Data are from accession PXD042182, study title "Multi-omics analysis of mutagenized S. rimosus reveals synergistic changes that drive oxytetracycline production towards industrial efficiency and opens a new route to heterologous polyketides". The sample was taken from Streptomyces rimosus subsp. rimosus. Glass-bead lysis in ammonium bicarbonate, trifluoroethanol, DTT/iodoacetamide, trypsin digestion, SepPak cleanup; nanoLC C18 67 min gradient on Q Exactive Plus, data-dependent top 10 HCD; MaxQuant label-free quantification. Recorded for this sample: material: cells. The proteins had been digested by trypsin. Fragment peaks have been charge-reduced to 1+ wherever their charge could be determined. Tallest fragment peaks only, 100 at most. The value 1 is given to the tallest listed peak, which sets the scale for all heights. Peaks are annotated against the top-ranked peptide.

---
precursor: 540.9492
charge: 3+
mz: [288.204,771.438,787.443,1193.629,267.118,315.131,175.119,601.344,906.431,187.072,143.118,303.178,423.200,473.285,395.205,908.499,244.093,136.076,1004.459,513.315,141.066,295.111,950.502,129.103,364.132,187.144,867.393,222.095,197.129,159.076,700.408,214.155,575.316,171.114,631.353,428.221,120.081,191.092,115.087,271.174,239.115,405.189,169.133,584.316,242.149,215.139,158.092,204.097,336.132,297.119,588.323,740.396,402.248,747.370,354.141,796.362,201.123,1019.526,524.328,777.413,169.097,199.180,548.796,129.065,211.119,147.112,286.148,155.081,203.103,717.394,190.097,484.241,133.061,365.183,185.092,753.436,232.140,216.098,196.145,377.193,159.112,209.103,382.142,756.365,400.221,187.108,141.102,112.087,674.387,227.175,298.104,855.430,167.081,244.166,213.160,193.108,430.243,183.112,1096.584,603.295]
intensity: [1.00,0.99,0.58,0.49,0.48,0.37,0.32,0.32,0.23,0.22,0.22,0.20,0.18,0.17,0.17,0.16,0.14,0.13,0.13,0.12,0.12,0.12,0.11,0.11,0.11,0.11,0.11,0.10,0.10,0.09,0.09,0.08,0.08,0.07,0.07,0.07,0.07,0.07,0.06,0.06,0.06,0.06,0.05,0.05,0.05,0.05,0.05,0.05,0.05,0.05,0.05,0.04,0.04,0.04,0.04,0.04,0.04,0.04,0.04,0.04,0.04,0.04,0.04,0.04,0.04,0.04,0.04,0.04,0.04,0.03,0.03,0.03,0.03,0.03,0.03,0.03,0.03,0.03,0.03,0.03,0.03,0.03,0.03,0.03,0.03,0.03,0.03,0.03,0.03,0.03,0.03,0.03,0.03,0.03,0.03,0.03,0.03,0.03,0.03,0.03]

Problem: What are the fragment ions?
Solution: 175.119 y1, 288.204 y2, 575.316 y5, 674.387 y6, 771.438 y7, 908.499 y8, 1096.584 y10, 548.796 y10 2+, 1193.629 y11, 187.072 b2, 315.131 b3, 158.092 y1-NH3, 297.119 b3-H2O, 298.104 b3-NH3, 159.076 a2, 423.200 int PSTH, 484.241 int PVTAD, 112.087 immonium R-NH3

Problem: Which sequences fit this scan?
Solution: ADQLPSTHPVTADIR 99%